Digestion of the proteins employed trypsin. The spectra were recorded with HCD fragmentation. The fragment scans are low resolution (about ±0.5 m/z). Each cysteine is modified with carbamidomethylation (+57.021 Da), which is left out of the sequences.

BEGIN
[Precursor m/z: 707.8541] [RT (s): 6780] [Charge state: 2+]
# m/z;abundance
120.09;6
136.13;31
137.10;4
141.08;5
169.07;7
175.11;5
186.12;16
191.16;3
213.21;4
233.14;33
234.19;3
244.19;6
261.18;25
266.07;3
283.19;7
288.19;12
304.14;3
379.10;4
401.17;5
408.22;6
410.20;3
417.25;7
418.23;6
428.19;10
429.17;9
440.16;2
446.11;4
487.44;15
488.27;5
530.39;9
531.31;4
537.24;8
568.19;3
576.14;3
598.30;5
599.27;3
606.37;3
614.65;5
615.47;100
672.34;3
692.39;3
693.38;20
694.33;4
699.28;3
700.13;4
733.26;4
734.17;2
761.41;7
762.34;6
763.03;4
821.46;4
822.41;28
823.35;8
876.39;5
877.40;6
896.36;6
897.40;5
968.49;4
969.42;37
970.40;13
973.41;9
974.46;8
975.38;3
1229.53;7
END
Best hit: ANPYFEYLQ(deam)IR (99%)
Mods: deamidation on Q9 | Formula: C67H95N15O19 | Calculated mass: 1413.6929 Da | Bond coverage: 10 of 10 | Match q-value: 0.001 | Residues whose order the peaks leave open: none
Fragment ions:
* 615.47 = y_9²⁺
* 969.42 = y_7
* 136.13 = immonium Y
* 822.41 = y_6
* 693.38 = y_5
* 186.12 = b_2
* 970.40 = y_7 iso1
* 288.19 = y_2
* 428.19 = b_4-H2O
* 530.39 = y_4
* 823.35 = y_6 iso1
* 417.25 = y_3
* 169.07 = b_2-NH3
* 1229.53 = y_9
* 283.19 = b_3
* 120.09 = immonium F
* 175.11 = y_1
* 446.11 = b_4
* 531.31 = y_4 iso1
* 672.34 = y_10²⁺
* 266.07 = b_3-NH3